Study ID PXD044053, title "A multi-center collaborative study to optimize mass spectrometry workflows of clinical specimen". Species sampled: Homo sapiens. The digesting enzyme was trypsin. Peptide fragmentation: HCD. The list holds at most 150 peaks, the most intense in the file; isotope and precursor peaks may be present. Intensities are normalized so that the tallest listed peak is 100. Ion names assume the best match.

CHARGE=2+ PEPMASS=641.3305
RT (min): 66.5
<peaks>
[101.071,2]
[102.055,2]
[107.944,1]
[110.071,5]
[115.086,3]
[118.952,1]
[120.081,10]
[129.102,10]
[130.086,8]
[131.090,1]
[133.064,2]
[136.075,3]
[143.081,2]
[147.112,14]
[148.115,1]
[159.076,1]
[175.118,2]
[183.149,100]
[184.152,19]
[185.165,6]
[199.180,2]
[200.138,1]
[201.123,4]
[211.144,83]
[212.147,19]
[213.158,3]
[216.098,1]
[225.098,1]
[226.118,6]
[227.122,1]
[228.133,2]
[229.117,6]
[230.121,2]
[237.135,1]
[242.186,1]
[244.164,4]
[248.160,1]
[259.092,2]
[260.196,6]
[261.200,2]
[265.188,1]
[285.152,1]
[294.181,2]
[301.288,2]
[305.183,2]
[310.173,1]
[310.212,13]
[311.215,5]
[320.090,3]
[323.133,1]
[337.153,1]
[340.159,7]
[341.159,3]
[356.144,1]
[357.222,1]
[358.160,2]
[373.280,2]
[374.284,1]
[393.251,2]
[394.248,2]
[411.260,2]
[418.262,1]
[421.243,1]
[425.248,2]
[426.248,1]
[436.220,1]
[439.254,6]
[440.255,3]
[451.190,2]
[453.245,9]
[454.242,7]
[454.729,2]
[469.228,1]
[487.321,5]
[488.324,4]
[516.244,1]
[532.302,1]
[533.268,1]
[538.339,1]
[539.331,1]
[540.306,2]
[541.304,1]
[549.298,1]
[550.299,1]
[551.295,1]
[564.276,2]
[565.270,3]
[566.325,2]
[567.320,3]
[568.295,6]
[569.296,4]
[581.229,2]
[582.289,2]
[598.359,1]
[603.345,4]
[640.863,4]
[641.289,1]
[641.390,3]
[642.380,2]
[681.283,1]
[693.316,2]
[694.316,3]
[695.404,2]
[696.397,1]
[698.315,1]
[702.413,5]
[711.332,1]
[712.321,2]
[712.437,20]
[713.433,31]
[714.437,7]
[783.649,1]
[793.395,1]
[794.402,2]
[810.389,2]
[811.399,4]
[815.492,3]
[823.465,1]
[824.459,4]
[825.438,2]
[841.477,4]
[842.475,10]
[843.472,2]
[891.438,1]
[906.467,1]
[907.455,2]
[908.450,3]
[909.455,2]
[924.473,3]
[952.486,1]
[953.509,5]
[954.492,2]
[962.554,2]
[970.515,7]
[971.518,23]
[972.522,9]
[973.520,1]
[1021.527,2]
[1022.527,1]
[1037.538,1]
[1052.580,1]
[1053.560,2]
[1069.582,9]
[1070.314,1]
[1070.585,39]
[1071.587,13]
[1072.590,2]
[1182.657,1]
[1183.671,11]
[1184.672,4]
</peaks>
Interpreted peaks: 147.11 [y1+], 248.16 [y2+], 305.18 [y3+], 418.26 [y4+], 532.30 [y5+], 603.35 [y6+], 702.41 [y7+], 815.49 [y8+], 962.55 [y9+], 320.09 [b3+], 129.10 [y1-H2O+], 130.09 [y1-NH3+], 516.24 [b5-CH4SO+], 120.08 [imm(F)], 131.09 [y1-NH3+ isotope], 148.12 [y1+ isotope]
ID: GDM[Oxidation]FLVANLGTK
Est. probability: 90%
Close rivals: nothing close
Modifications: oxidation on M3 | Chemical formula: C56H92N14O18S | Theoretical neutral mass: 1280.6435 Da | Mass error: +2.3 ppm | Explained intensity: 9% | Bonds covered: 9 of 11 | Protein: Biotinidase (BTD, P43251) | Protein positions: 165-176 | Organism: Homo sapiens | Residues whose order the peaks leave open: G1-M3